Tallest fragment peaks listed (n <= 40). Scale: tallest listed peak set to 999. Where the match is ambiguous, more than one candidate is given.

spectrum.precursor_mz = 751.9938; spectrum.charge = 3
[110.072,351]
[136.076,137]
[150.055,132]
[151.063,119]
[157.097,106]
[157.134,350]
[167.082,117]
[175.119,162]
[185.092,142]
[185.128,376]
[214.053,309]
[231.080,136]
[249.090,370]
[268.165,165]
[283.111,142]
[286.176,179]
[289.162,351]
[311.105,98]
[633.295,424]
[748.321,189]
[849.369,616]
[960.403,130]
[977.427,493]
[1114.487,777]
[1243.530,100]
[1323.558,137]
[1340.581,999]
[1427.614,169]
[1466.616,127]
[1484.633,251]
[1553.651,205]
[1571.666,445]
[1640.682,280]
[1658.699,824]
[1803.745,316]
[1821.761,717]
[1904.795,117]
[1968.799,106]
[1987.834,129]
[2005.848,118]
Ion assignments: 175.12 y1 +R | 289.16 y2 +N | 633.30 y5 +NTE | 748.32 y6 +D | 849.37 y7 +T | 977.43 y8 +Q | 1114.49 y9 +H | 1243.53 y10 +E | 1340.58 y11 +P | 1427.61 y12 +S | 1484.63 y13 +G | 1571.67 y14 +S | 1658.70 y15 +S | 1821.76 y16 +Y | 1968.80 y17 +M[Oxidation] | 185.13 b2 +LA | 286.18 b3 +T | 960.40 y8-NH3 | 1323.56 y11-NH3 | 1466.62 y13-H2O | 1553.65 y14-H2O | 1640.68 y15-H2O | 1803.75 y16-H2O | 1904.80 y17-CH4SO | 2005.85 y18-CH4SO | 268.17 b3-H2O | 157.13 a2 | 157.10 int(SP-CO) | 167.08 int(SP-H2O) | 185.09 int(SP) | 231.08 int(TM[Oxidation]-H2O) | 249.09 int(TM[Oxidation]) | 283.11 int(M[Oxidation]Y-CO) | 311.11 int(M[Oxidation]Y) | 110.07 imm. H | 136.08 imm. Y
Likeliest peptide: LATM[Oxidation]YSSGSPEHQTDNTENR (confidence 0.99)
Backbone bonds with an ion: 16 of 19
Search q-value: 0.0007
Order not fixed by the main ion series: L1-A2, N16-E18

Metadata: The study covers Spodoptera frugiperda and Trichoplusia ni. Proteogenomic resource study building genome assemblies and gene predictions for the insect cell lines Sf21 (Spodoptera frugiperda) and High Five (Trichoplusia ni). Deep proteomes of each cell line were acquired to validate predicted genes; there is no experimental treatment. Conditions of this sample: strain: Sf21; material: cells; extract: tryptic peptides, high pH reversed-phase prefractionated; method: MaxQuant Andromeda peak list, HCD FTMS. Protein digestion was performed with trypsin. The peak lists were processed by MaxQuant, which moves fragments of known charge to their 1+ m/z.